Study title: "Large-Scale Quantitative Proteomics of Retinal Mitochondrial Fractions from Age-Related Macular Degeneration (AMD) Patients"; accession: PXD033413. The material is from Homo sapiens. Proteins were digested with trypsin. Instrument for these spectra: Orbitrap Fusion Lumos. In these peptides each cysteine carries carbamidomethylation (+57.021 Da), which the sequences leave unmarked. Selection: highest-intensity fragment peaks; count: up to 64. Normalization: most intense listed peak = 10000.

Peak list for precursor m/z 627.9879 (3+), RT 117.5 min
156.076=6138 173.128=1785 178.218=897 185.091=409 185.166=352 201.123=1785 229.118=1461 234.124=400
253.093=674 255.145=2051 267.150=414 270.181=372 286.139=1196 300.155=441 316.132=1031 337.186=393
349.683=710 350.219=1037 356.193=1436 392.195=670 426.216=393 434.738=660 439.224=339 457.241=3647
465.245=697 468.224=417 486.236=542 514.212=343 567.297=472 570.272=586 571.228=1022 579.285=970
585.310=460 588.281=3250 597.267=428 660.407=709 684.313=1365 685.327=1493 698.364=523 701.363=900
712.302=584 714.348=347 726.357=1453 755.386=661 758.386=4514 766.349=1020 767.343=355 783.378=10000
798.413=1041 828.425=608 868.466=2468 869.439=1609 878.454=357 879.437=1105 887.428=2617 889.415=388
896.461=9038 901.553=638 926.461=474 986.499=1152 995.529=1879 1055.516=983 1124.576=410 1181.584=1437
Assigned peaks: 156.076 -> y(1), 173.128 -> internal TV-CO, 185.166 -> a(2), 201.123 -> internal TV, 229.118 -> internal VE, 253.093 -> internal HD, 255.145 -> y(2), 270.181 -> internal GIV, 286.139 -> internal VEG, 300.155 -> internal EGL, 350.219 -> b(3), 356.193 -> y(3), 392.195 -> b(7)^2+, 439.224 -> y(4)-H2O, 457.241 -> y(4), 465.245 -> b(4), 570.272 -> y(5)-H2O, 579.285 -> b(5), 588.281 -> y(5), 698.364 -> a(6), 701.363 -> y(6), 726.357 -> b(6), 755.386 -> a(7), 758.386 -> y(7), 766.349 -> b(7)-NH3, 783.378 -> b(7), 868.466 -> a(8), 878.454 -> b(8)-H2O, 879.437 -> b(8)-NH3, 887.428 -> y(8), 896.461 -> b(8), 986.499 -> y(9), 995.529 -> b(9), 1124.576 -> b(10), 1181.584 -> b(11)
Rank 1: VIHDNFGIVEGLMTTVH (very strong, 99%)
Modifications: none
Precursor error: -1.9 ppm
Intensity explained: 78%
Bonds covered: 14 of 16
Protein: Glyceraldehyde-3-phosphate dehydrogenase (GAPDH, P04406)
Protein positions: 163-179
Species: Homo sapiens
Measured neutral mass: 1880.942 Da
Order not shown by the fragments: V1-H3